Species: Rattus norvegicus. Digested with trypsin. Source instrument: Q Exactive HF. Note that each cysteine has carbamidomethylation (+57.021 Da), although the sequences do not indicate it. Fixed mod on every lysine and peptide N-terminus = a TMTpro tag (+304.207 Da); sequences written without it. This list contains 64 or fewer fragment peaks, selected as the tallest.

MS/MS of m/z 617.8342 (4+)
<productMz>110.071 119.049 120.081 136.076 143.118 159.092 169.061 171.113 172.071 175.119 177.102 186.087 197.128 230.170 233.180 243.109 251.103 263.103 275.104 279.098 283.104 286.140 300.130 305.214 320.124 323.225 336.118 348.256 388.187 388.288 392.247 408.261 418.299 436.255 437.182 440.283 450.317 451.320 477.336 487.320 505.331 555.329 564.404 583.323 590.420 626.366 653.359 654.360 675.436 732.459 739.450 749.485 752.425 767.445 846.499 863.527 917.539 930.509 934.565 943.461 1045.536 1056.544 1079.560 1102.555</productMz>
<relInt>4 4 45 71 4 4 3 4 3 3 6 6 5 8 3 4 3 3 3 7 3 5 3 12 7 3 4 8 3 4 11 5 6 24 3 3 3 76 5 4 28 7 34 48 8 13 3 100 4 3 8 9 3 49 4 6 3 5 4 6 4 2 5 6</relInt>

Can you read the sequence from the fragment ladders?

With m/z 617.8342 and charge 4+, the precursor has a neutral mass of 2467.308 Da.

In the y series, reading runs from the C-terminus and begins at water plus a proton (19.018):
y1 451.320: +432.302 = K(+304.21)
y2 564.404: +113.084 = L/I
y4 749.485: +185.081 = a gap that may be A + N, or G + Q (this step gives no order)
y5 863.527: +114.042 = N
y6 934.565: +71.038 = A
What is left from the last y ion to MH+: 1533.75 = an unread stretch

b ladder, read from the N-terminal end, beginning with a proton (1.007):
b1 436.255: +435.248 = M with the terminal +304.21
b2 583.323: +147.068 = F
b3 654.360: +71.037 = A
b4 767.445: +113.085 = L/I
b5 930.509: +163.064 = Y
b6 1045.536: +115.027 = D
b7 1102.555: +57.019 = G

From b 1102.555, y 934.565 and the neutral mass: 432.20 = an unread stretch

The steps fix MFALYDG[gap 432.20]AN[gap 185.081]LK, where a mass stands for residues that they leave open. Leu and Ile weigh the same, so both are written L.

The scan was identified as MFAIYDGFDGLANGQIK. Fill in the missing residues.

FDGL accounts for the 432.20 gap (calc. 432.201).
GQ accounts for the 185.081 gap (calc. 185.080).
Calculated mass 2467.307 Da; observed 2467.308 Da.

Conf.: 99%
Annotation: 120.081 [immonium F], 136.076 [immonium Y], 143.118 [internal GL-28], 171.113 [internal GL], 172.071 [internal NG], 186.087 [internal AN], 243.109 [internal ANG], 251.103 [internal YD-28], 263.103 [internal FD], 279.098 [internal YD], 286.140 [internal DGL], 300.130 [internal NGQ], 305.214 [cleaved tag], 320.124 [internal DGF], 336.118 [internal YDG], 408.261 [a1], 436.255 [b1], 451.320 [y1], 555.329 [a2], 564.404 [y2], 583.323 [b2], 626.366 [a3], 654.360 [b3], 675.436 [y3-17], 732.459 [y4-17], 739.450 [a4], 749.485 [y4], 767.445 [b4], 846.499 [y5-17], 863.527 [y5], 917.539 [y6-17], 930.509 [b5], 934.565 [y6], 1045.536 [b6], 1102.555 [b7]